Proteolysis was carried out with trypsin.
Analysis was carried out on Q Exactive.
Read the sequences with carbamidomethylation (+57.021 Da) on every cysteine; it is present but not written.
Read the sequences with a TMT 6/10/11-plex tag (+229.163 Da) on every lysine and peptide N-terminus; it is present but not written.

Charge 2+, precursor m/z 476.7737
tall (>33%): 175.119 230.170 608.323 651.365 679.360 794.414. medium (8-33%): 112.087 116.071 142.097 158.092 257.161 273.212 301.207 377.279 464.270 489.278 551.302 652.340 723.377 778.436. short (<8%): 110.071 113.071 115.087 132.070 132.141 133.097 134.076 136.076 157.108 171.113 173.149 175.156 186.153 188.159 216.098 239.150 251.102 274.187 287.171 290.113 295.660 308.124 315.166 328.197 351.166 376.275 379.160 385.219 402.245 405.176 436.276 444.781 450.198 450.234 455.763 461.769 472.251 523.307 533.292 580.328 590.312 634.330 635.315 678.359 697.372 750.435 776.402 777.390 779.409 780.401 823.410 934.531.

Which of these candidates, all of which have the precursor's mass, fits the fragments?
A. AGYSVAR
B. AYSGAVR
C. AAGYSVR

Answer B: AYSGAVR.

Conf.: 0.99
Peak annotations:
- 679.360: b5
- 175.119: y1
- 608.323: b4
- 230.170: cleaved tag
- 651.365: a5
- 158.092: y1-NH3
- 652.340: y6
- 301.207: b1
- 257.161: y2-NH3
- 273.212: a1
- 778.436: b6
- 464.270: b2
- 489.278: y5
- 112.087: imm(R-NH3)
- 551.302: b3
- 750.435: a6
- 136.076: imm(Y)
- 402.245: y4
- 216.098: int(SGA)
- 436.276: a2
- 379.160: int(YSGA)
- 274.187: y2
- 590.312: b4-H2O
- 635.315: y6-NH3
- 385.219: y4-NH3
- 328.197: y3-NH3
- 315.166: int(SGAV)
- 472.251: y5-NH3
- 157.108: y1-H2O
- 533.292: b3-H2O
- 580.328: a4
- 171.113: int(AV)
- 523.307: a3
- 308.124: int(YSG)
- 290.113: int(YSG-H2O)
- 634.330: y6-H2O
- 251.102: int(YS)